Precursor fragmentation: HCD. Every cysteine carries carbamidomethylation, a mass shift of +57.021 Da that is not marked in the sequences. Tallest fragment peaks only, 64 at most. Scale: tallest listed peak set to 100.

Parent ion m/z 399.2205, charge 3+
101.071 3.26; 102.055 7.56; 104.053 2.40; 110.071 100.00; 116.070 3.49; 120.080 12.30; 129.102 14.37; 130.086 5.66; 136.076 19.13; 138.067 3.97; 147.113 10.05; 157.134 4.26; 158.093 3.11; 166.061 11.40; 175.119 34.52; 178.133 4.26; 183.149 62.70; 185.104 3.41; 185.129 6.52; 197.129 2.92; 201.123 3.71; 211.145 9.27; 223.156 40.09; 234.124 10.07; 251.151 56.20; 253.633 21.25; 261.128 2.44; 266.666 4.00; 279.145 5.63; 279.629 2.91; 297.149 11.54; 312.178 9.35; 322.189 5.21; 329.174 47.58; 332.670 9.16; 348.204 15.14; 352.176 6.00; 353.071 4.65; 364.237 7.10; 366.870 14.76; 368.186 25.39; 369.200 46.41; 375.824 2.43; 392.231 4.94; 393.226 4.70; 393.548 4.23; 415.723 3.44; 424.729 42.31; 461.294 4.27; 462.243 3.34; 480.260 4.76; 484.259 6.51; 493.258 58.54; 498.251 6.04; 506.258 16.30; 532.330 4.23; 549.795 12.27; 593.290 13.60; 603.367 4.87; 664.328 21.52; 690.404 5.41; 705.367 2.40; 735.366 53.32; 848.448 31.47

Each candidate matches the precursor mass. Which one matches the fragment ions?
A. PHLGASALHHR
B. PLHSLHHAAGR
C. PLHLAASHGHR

C, PLHLAASHGHR.

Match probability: 99%
Fragment ions: Imm-H = 110.07; a2 = 183.15; y9++ = 493.26; int LH = 251.15; y7 = 735.37; y9+++ = 329.17; y3 = 369.20; y8++ = 424.73; int LH-CO = 223.16; y1 = 175.12; y8 = 848.45; y7++ = 368.19; y6 = 664.33; y4++ = 253.63; y4 = 506.26; b3 = 348.20; y10+++ = 366.87; y5 = 593.29; y10++ = 549.80; y5++ = 297.15; y2 = 312.18; b2 = 211.15; y6++ = 332.67; int LHL = 364.24; int LA = 185.13; y3-NH3 = 352.18; int HLA = 322.19; b6 = 603.37; int HLAA = 393.23; int LA-CO = 157.13; precursor-NH3+++ = 393.55; b5 = 532.33; b5++ = 266.67; y8-H2O++ = 415.72; y3++ = 185.10; y1-NH3 = 158.09